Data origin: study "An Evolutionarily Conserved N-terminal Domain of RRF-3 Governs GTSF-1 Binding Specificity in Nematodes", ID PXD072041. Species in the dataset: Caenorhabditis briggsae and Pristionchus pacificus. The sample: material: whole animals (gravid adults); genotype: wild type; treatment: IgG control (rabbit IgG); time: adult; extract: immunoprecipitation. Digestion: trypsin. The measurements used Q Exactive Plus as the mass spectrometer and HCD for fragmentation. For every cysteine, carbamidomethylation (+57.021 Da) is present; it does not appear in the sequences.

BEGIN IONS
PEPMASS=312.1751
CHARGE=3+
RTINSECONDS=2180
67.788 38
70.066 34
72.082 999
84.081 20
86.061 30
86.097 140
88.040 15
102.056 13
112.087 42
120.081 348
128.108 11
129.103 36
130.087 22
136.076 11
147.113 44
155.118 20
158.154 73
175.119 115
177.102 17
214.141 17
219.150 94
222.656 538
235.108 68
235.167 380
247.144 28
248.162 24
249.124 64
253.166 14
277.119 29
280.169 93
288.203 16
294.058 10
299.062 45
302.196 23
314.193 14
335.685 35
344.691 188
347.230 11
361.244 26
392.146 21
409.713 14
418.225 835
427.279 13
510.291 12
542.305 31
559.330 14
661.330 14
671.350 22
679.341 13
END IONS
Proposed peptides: {"VFEDIRR": "very high, 99%"}
Mods: none
Molecular formula: C41H67N13O12
Error: +0.3 ppm
Share of listed intensity explained: 79%
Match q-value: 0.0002
Source protein: Ucr-2.2 (WBGene00098223, A0A2A6C7M5)
Location: 435-441
Fragment annotation:
mz,ion
72.082,Imm-V
86.097,Imm-L/I
88.040,Imm-D
102.056,Imm-E
112.087,Imm-R-NH3
120.081,Imm-F
175.119,y1+
214.141,y3-NH3++
219.150,a2+
222.656,y3++
247.144,b2+
249.124,int(FE-CO)
277.119,int(FE)
280.169,y4++
314.193,y2-NH3+
335.685,y5-H2O++
344.691,y5++
392.146,int(FED)
409.713,y6-NH3++
418.225,y6++
427.279,y3-NH3+
542.305,y4-NH3+
559.330,y4+
671.350,y5-NH3+